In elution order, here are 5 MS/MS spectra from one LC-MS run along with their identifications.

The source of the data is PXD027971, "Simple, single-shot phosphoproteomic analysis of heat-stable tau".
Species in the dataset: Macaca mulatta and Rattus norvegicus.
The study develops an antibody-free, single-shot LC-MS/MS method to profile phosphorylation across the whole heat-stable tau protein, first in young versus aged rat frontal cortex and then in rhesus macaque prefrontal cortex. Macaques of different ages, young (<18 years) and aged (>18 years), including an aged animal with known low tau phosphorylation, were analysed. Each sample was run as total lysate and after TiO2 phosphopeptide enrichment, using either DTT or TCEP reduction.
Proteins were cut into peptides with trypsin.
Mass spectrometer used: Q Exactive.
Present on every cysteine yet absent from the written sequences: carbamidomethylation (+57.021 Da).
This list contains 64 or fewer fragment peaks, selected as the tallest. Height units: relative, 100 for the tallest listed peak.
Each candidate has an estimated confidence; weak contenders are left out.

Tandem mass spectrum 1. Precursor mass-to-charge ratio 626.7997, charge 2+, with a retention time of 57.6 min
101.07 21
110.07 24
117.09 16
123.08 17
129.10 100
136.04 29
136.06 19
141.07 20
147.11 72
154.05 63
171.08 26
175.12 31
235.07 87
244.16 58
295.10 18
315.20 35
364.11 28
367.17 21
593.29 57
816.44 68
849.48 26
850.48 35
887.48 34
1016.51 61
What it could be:
1) SM[Oxidation]EASVDLSAPK via the M+2 peak, fairly confident
Order taken from the database: S1-M2, S5-S9
Annotation:
147.11  y1
244.16  y2
315.20  y3
816.44  y8
887.48  y9
1016.51  y10
235.07  b2
364.11  b3
129.10  y1-H2O
171.08  b2-CH4SO

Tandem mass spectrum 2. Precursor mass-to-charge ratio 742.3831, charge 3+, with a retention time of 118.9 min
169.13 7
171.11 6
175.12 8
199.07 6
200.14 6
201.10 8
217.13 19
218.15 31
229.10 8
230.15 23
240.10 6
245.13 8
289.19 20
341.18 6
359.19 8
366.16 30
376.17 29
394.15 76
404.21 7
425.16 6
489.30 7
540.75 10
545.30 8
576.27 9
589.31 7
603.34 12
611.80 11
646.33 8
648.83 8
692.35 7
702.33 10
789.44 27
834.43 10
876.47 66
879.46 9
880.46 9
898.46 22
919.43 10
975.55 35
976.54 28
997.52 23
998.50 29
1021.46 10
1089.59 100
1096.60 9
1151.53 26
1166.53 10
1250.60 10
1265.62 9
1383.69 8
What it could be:
1) TKEQANAVSEAVVSSVNTVAAK plus a sodium ion in place of a proton (+21.982 Da), site not determined, fairly confident
Annotation:
218.15  y2
289.19  y3
489.30  y5
603.34  y6
789.44  y8
876.47  y9
975.55  y10
1383.69  y14
692.35  y14²⁺
834.43  y17²⁺
998.50  y20²⁺
230.15  b2
359.19  b3
540.75  b10²⁺
1151.53  b11
576.27  b11²⁺
1250.60  b12
919.43  b18²⁺
200.14  y2-H2O
341.18  b3-H2O
171.11  int AV

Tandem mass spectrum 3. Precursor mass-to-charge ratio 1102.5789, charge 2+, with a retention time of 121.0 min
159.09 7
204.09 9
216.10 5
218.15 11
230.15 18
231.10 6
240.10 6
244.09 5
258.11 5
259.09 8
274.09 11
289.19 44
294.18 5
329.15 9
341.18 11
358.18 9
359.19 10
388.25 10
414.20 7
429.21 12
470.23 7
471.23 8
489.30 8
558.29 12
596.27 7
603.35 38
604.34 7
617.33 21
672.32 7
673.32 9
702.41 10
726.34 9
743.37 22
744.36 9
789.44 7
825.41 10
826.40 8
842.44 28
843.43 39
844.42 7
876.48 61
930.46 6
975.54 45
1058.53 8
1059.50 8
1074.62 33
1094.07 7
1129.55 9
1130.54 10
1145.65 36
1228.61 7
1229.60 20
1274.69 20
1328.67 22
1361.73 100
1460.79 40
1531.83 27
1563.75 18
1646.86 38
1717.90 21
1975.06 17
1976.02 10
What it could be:
1) TKEQAN[Deamidated]AVSEAVVSSVNTVAAK, confident
Precursor error: +4.6 ppm
Order taken from the database: T1-K2, A21-K22
Annotation:
218.15  y2
289.19  y3
388.25  y4
489.30  y5
603.35  y6
702.41  y7
789.44  y8
876.48  y9
975.54  y10
1074.62  y11
1145.65  y12
1274.69  y13
1361.73  y14
1460.79  y15
1531.83  y16
1646.86  y17
1717.90  y18
230.15  b2
359.19  b3
558.29  b5
673.32  b6
744.36  b7
843.43  b8
930.46  b9
1059.50  b10
1130.54  b11
1229.60  b12
1328.67  b13
341.18  b3-H2O
470.23  b4-NH3
726.34  b7-H2O
825.41  b8-H2O
826.40  b8-NH3
743.37  b15-NH3²⁺
1094.07  precursor-NH3²⁺
216.10  int NT
240.10  int EQ-H2O
258.11  int EQ
329.15  int EQA

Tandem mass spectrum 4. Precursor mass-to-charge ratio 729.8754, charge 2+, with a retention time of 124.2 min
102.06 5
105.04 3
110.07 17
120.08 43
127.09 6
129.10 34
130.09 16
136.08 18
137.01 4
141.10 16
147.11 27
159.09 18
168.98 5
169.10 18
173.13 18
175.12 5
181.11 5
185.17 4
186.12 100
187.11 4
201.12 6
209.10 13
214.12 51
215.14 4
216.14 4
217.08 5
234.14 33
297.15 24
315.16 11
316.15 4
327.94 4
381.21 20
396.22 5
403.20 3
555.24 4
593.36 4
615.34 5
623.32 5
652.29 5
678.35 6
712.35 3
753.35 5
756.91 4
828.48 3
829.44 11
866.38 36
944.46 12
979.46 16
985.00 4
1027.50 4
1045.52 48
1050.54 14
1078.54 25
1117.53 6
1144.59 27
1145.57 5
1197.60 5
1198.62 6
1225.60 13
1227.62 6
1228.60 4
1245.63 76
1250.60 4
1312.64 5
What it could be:
1) NVTVTDVDIVFSK plus a sodium ion in place of a proton (+21.982 Da), site not determined, fairly confident
Annotation:
147.11  y1
234.14  y2
381.21  y3
593.36  y5
829.44  y7
944.46  y8
1045.52  y9
1144.59  y10
1245.63  y11
623.32  y11²⁺
214.12  b2
315.16  b3
866.38  b8
979.46  b9
1078.54  b10
1225.60  b11
1312.64  b12
129.10  y1-H2O
130.09  y1-NH3
216.14  y2-H2O
1027.50  y9-H2O
1227.62  y11-H2O
1228.60  y11-NH3
297.15  b3-H2O
396.22  b4-H2O
712.35  b7-NH3
186.12  a2
1050.54  a10
1197.60  a11
173.13  int VT-CO
201.12  int VT
217.08  int TD
316.15  int VTD
120.08  immonium F

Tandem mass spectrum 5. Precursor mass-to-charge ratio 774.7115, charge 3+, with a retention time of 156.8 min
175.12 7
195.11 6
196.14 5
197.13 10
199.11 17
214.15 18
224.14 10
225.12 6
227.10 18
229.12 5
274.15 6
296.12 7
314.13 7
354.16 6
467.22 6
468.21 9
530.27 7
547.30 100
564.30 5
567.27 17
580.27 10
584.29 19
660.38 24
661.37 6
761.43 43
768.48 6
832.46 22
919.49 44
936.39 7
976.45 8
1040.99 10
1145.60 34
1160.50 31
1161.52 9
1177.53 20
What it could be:
1) QLENVLDDLDPESATLPAGFR and a sodium ion in place of a proton (+21.982 Da), position not fixed by the fragments, fairly confident
Annotation:
175.12  y1
547.30  y5
274.15  y5²⁺
660.38  y6
761.43  y7
832.46  y8
919.49  y9
1145.60  y11
976.45  y18²⁺
1040.99  y19²⁺
584.29  b5
1177.53  b10
530.27  y5-NH3
224.14  b2-H2O
225.12  b2-NH3
354.16  b3-NH3
467.22  b4-H2O
468.21  b4-NH3
567.27  b5-NH3
1160.50  b10-NH3
214.15  a2
199.11  int PE-CO
227.10  int PE
229.12  int DL
296.12  int PES-H2O
314.13  int PES